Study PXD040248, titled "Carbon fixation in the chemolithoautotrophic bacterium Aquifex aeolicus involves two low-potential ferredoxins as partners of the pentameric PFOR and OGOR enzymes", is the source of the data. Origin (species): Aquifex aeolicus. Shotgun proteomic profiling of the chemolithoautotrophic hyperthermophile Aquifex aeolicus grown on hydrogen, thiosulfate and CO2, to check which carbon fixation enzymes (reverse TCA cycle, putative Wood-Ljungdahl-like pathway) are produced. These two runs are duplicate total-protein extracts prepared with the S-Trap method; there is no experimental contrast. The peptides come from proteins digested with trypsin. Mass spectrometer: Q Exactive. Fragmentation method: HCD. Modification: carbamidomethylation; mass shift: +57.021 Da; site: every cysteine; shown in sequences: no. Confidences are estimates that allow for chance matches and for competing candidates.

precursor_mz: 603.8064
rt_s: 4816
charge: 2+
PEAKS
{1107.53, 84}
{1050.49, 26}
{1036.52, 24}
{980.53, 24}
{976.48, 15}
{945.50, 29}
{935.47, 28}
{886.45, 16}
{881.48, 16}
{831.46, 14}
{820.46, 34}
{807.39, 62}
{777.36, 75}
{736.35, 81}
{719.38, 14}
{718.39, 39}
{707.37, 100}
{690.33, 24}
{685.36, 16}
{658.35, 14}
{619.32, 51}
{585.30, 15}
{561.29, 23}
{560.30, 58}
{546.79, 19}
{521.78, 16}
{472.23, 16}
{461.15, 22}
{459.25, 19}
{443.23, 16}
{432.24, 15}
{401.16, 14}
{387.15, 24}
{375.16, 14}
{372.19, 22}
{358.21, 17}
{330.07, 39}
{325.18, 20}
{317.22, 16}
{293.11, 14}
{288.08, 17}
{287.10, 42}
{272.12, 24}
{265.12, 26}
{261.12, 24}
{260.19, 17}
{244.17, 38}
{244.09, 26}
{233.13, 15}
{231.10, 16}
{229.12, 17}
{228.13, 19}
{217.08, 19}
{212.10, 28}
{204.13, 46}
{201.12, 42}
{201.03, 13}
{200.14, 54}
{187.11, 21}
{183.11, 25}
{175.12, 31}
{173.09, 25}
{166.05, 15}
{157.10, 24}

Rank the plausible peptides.
1. VGDDLFTTNPK 99%

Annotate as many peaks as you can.
707.37 y6; 1107.53 y10; 560.30 y5; 244.17 y2; 820.46 y7; 935.47 y8; 1050.49 y9; 387.15 b4; 272.12 b3; 157.10 b2; 459.25 y4; 358.21 y3; 288.08 internal GDD